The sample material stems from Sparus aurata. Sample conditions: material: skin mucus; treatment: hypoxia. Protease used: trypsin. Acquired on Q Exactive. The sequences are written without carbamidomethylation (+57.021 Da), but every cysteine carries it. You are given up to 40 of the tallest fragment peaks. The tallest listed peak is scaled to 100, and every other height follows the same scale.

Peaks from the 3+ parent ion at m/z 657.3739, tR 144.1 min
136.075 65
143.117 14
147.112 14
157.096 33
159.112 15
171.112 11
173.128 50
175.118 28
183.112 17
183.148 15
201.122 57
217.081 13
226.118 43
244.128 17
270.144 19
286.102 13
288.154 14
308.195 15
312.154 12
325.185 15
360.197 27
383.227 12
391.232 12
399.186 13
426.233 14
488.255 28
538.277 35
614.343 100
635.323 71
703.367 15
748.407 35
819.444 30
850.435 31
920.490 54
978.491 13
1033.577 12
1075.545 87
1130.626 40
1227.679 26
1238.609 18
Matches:
1) GVSVTVLSPPITALFQGQR, probability 0.50
2) GVSVTVLSPPITAIFQGQR, probability 0.50
Observed mass: 1969.100 Da
Ion assignments for the leading candidate:
136.075 65 ?
143.117 14 ?
147.112 14 ?
157.096 33 b(2)
159.112 15 ?
171.112 11 ?
173.128 50 ?
175.118 28 y(1)
183.112 17 ?
183.148 15 ?
201.122 57 ?
217.081 13 ?
226.118 43 b(3)-H2O
244.128 17 b(3)
270.144 19 int. SVT-H2O
286.102 13 ?
288.154 14 int. SVT
308.195 15 int. PPI
312.154 12 ?
325.185 15 b(4)-H2O
360.197 27 y(3)
383.227 12 int. PITA
391.232 12 ?
399.186 13 ?
426.233 14 b(5)-H2O
488.255 28 y(4)
538.277 35 ?
614.343 100 y(11) 2+
635.323 71 y(5)
703.367 15 ?
748.407 35 y(6)
819.444 30 y(7)
850.435 31 ?
920.490 54 y(8)
978.491 13 ?
1033.577 12 y(9)
1075.545 87 ?
1130.626 40 y(10)
1227.679 26 y(11)
1238.609 18 ?
Probably co-isolated: LSESLSLYPQFMFHLR (3+), giving 201.12 -> b(2), 703.37 -> y(5), 850.44 -> y(6), 978.49 -> y(7), 1075.55 -> y(8), 1238.61 -> y(9)